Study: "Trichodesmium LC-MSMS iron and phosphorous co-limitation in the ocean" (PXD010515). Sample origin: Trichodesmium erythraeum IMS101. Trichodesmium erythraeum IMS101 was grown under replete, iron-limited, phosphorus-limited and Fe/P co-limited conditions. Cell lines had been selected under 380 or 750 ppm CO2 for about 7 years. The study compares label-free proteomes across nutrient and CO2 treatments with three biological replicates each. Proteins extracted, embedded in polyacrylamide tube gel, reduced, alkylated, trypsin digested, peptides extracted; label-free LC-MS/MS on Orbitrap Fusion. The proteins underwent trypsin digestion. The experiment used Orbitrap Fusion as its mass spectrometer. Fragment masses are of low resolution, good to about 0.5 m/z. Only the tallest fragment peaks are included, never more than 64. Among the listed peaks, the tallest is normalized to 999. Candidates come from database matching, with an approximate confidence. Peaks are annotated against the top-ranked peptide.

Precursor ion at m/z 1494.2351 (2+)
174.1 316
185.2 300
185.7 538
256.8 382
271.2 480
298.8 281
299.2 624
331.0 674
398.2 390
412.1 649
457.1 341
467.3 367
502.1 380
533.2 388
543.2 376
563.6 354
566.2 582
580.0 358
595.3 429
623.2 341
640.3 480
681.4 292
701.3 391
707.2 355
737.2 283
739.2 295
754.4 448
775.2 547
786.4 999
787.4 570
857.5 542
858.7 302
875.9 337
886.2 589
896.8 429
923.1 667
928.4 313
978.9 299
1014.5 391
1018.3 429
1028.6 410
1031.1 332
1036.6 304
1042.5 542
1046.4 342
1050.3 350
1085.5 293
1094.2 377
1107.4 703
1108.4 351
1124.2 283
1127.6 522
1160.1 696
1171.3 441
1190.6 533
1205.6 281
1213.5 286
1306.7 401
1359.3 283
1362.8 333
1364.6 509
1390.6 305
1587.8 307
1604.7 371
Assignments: 786.4 y_7; 1107.4 y_10; 412.1 b_4; 299.2 b_3; 787.4 y_7 M+1; 857.5 y_8; 271.2 a_3; 1028.6 b_10; 1108.4 y_10 M+1; 1362.8 y_13; 858.7 y_8 M+1; 737.2 b_7-H2O
Rank 1: NAIIVDESADLDQAVAGVVYSAFGYSGQK
Estimated probability: 90%
Alternative assignments: none close
Modified residues: none | Chemical formula: C132H203N33O46 | Precursor mass error: -0.1 ppm | Matched intensity: 23% | Backbone bonds with an ion: 7 of 28 | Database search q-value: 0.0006 | Residues the ladder does not order: N1-I3, V5-D10, L11-A16, G17-V19, Y20-S21, F23-K29